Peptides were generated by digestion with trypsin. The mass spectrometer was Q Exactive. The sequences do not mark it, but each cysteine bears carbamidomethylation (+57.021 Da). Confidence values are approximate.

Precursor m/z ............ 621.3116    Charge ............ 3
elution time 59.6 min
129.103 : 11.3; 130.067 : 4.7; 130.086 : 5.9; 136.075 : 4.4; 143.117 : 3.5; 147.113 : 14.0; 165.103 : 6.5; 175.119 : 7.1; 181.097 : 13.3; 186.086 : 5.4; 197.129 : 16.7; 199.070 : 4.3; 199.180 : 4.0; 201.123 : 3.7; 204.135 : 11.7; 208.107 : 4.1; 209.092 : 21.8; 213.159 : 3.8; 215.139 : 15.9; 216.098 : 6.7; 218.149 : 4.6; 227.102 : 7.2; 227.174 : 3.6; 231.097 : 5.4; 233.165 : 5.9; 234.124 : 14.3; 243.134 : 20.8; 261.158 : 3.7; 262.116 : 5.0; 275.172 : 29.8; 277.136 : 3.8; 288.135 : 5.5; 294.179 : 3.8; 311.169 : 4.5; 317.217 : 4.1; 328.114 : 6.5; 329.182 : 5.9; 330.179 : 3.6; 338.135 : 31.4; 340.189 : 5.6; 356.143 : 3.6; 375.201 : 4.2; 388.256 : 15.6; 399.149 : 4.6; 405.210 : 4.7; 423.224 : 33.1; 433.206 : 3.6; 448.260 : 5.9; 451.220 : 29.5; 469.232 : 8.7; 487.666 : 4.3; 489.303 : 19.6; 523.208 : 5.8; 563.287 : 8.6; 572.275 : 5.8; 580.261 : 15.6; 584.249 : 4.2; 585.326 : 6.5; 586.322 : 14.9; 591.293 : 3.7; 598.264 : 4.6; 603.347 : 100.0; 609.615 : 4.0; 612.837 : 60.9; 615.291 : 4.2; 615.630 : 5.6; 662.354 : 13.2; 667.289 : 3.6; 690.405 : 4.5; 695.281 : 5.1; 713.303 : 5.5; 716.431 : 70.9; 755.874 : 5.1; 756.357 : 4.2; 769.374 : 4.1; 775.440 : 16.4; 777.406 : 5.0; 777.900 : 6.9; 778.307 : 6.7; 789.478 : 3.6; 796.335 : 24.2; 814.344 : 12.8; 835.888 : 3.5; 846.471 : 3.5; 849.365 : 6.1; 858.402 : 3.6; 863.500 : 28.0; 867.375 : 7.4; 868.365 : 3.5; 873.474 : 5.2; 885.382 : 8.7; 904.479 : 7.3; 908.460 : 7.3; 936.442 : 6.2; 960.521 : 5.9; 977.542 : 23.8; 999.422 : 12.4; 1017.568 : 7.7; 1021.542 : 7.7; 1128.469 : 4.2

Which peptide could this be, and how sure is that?
EPEIEDTANFLNTLGAK (confidence 0.99)

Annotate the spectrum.
129.103 (y_1-H2O); 130.086 (y_1-NH3); 147.113 (y_1); 186.086 (int AN); 197.129 (int TL-H2O); 201.123 (y_2-NH3); 209.092 (b_2-H2O); 215.139 (int TL); 216.098 (int NT); 218.149 (y_2); 227.102 (b_2); 233.165 (int FL-CO); 234.124 (int NF-CO); 243.134 (int EI); 261.158 (int FL); 262.116 (int NF); 275.172 (y_3); 311.169 (int LNT-H2O); 329.182 (int LNT); 338.135 (b_3-H2O); 340.189 (int PEI); 356.143 (b_3); 375.201 (int NFL); 388.256 (y_4); 451.220 (b_4-H2O); 469.232 (b_4); 489.303 (y_5); 580.261 (b_5-H2O); 584.249 (int PEIED); 586.322 (y_6-NH3); 598.264 (b_5); 603.347 (y_6); 615.630 (precursor-NH3^3); 695.281 (b_6-H2O); 713.303 (b_6); 716.431 (y_7); 796.335 (b_7-H2O); 814.344 (b_7); 846.471 (y_8-NH3); 863.500 (y_8); 867.375 (b_8-H2O); 868.365 (b_8-H2O isotope); 885.382 (b_8); 960.521 (y_9-NH3); 977.542 (y_9); 999.422 (b_9)

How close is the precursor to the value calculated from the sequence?
The m/z calculates to 621.3108, so the error is +1.3 ppm.

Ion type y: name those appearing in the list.
y1, y2, y3, y4, y5, y6, y7, y8 and y9.